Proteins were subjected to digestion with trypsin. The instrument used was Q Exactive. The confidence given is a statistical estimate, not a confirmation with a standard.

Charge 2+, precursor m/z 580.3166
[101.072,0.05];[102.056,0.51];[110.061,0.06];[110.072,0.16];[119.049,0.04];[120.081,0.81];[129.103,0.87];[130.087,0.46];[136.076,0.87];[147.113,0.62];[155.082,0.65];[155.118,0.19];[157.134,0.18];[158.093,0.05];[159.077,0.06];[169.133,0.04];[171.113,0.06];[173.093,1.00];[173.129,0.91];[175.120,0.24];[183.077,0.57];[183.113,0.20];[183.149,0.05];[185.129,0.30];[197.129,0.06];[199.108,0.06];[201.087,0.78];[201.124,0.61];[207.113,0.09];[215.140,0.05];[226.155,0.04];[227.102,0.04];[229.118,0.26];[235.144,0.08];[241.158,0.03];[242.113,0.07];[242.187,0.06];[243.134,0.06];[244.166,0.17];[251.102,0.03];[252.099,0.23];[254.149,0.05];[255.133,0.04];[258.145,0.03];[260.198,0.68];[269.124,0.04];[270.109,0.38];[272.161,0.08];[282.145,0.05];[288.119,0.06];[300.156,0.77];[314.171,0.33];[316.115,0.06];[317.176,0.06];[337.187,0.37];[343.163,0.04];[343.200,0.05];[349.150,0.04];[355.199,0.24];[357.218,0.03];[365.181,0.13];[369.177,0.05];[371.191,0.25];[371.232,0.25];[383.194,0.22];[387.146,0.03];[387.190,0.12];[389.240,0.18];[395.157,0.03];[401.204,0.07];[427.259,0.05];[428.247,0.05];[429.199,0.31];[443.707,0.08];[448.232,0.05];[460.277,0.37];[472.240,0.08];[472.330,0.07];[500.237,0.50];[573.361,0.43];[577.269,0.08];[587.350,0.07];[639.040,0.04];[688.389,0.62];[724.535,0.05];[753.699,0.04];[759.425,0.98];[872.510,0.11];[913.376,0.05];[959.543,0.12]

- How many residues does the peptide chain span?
  Residue count: 11.

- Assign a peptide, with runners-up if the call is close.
  EASLADIAEIK [0.99]

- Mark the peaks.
  m/z 147.113: y_1
m/z 260.198: y_2
m/z 389.240: y_3
m/z 460.277: y_4
m/z 573.361: y_5
m/z 688.389: y_6
m/z 759.425: y_7
m/z 872.510: y_8
m/z 959.543: y_9
m/z 201.087: b_2
m/z 288.119: b_3
m/z 401.204: b_4
m/z 472.240: b_5
m/z 129.103: y_1-H2O
m/z 130.087: y_1-NH3
m/z 242.187: y_2-H2O
m/z 371.232: y_3-H2O
m/z 428.247: y_8-NH3(2+)
m/z 183.077: b_2-H2O
m/z 270.109: b_3-H2O
m/z 383.194: b_4-H2O
m/z 102.056: a_1
m/z 173.093: a_2
m/z 157.134: int LA-CO
m/z 159.077: int AS
m/z 173.129: int SL-CO
m/z 183.113: int SL-H2O
m/z 185.129: int LA
m/z 201.124: int SL
m/z 215.140: int EI-CO
m/z 229.118: int DI
m/z 243.134: int EI
m/z 254.149: int ASL-H2O
m/z 272.161: int ASL
m/z 300.156: int LAD
m/z 314.171: int IAE
m/z 343.200: int ASLA
m/z 371.191: int ADIA
m/z 387.190: int SLAD
m/z 427.259: int IAEI
m/z 429.199: int DIAE

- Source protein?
  Peptidase family U32 C-terminal domain-containing protein (HMPREF9195_01264, A0AA87NQG6, Treponema medium), residues 145 to 155.

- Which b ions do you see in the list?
  b2, b3, b4 and b5.

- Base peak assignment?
  The peak at m/z 173.093 is the ion a_2, which here means the first 2 residues (EA), charge 1+, minus CO.

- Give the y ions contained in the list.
  y1, y2, y3, y4, y5, y6, y7, y8 and y9.